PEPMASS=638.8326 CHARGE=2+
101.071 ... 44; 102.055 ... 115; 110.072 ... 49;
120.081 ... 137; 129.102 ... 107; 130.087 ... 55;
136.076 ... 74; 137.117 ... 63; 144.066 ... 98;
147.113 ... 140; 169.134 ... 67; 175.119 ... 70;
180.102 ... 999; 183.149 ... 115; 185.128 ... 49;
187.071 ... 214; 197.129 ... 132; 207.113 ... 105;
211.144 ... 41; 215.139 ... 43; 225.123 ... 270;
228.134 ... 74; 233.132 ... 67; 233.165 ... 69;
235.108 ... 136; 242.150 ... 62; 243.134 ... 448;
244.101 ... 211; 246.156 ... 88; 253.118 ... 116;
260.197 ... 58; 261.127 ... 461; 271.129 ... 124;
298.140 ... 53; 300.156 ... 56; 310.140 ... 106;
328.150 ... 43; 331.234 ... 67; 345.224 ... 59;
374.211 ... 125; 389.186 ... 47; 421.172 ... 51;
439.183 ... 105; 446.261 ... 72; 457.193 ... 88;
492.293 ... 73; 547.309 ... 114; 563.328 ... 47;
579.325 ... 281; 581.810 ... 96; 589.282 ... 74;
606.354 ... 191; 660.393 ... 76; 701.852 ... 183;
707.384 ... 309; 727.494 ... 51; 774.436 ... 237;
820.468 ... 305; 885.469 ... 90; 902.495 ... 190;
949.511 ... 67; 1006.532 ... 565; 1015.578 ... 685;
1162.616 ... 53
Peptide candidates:
  (ac)-EVGELQSFVAR: 45%
Neutral mass: 1275.651 Da
Ion assignments: 101.071 immonium Q, 102.055 immonium E, 120.081 immonium F, 144.066 a1, 175.119 y1, 243.134 a2, 246.156 y2, 253.118 b2-18, 271.129 b2, 300.156 a3, 310.140 b3-18, 328.150 b3, 345.224 y3, 439.183 b4-18, 457.193 b4, 492.293 y4, 579.325 y5, 707.384 y6, 820.468 y7, 949.511 y8, 1006.532 y9

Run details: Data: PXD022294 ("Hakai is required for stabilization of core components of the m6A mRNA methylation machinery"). The sample was obtained from Drosophila melanogaster. Conditions of this sample: strain: S2R+; material: cells; silac mix: Hakai knockdown (heavy) vs lacZ control knockdown (light), forward. For digestion, trypsin was used. MS2 spectra: HCD, acquired on Q Exactive Plus.